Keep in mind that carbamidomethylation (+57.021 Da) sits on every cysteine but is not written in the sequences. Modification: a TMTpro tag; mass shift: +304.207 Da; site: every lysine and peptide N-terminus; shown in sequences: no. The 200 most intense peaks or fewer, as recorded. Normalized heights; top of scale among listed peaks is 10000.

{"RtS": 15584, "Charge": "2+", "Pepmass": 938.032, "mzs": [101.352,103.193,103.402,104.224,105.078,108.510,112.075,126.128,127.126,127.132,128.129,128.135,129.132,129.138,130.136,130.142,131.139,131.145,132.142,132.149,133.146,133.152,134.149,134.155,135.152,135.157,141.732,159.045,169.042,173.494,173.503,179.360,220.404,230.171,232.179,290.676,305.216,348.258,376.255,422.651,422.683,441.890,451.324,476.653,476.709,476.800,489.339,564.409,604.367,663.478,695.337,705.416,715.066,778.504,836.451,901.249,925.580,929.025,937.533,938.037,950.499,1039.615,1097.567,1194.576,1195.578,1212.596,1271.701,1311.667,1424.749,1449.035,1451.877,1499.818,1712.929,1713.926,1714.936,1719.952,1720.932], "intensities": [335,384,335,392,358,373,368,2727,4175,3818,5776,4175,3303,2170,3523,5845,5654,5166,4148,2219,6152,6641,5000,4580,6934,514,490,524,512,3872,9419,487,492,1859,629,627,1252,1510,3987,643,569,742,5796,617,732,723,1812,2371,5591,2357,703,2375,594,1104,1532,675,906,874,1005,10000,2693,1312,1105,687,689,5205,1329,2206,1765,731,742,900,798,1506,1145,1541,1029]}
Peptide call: ALDTMNFDVIK 0.99
Backbone bonds with an ion: 10 of 10
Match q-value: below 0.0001
Order taken from the database: none
Assignments: y(1) +K = 451.32; y(2) +I = 564.41; y(3) +V = 663.48; y(4) +D = 778.50; y(5) +F = 925.58; y(6) +N = 1039.62; y(8) +TM = 1271.70; y(10) +LD = 1499.82; b(1) +A = 376.26; b(2) +L = 489.34; b(3) +D = 604.37; b(4) +T = 705.42; b(5) +M = 836.45; b(6) +N = 950.50; b(7) +F = 1097.57; b(8) +D = 1212.60; b(9) +V = 1311.67; b(10) +I = 1424.75; b(8)-H2O = 1194.58; b(8)-NH3 = 1195.58; a(1) = 348.26; precursor-H2O 2+ = 929.03; precursor 2+ = 938.04; cleaved tag = 305.22; reporter ion = 126.13; reporter ion = 127.13; reporter ion = 127.13; reporter ion = 128.13; reporter ion = 128.14; reporter ion = 129.13; reporter ion = 129.14; reporter ion = 130.14; reporter ion = 130.14; reporter ion = 131.14; reporter ion = 131.15; reporter ion = 132.14; reporter ion = 132.15; reporter ion = 133.15; reporter ion = 133.15; reporter ion = 134.15; reporter ion = 134.16; reporter ion = 135.15; reporter ion = 135.16

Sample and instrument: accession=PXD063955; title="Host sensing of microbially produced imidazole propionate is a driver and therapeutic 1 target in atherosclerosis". Organism: Mus musculus. Protease used: trypsin. The spectra come from Orbitrap Fusion, and fragmentation was by HCD.